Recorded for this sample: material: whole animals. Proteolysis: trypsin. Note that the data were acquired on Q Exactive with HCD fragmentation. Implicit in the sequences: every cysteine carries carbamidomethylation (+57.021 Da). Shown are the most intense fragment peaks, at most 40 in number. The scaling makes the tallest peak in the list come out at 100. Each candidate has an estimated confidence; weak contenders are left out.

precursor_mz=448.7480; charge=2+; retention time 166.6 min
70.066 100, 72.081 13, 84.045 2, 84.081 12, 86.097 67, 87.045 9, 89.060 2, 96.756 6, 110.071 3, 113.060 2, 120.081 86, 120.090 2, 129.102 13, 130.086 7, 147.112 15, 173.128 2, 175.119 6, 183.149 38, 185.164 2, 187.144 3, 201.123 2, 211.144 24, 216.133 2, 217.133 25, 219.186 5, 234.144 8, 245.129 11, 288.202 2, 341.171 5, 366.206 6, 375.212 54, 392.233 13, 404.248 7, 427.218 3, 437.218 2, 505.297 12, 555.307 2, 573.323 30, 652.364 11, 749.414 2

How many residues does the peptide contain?
The peptide is 8 residues long.

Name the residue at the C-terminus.
That is lysine (K).

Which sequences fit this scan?
FPFTGLSK (prob. 99%)

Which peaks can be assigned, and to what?
70.07: Imm-P | 84.08: Imm-K-NH3 | 86.10: Imm-L/I | 120.08: Imm-F | 129.10: y1-H2O | 130.09: y1-NH3 | 147.11: y1 | 173.13: internal-LS-CO | 201.12: internal-LS | 216.13: y2-H2O | 217.13: a2 | 234.14: y2 | 245.13: b2 | 366.21: y7-H2O++ | 375.21: y7++ | 404.25: y4 | 505.30: y5 | 652.36: y6 | 749.41: y7

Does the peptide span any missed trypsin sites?
Missed sites: 0.

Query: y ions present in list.
y1, y2, y4, y5, y6 and y7.

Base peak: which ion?
For m/z 70.066, the assignment is Imm-P: the immonium ion of proline.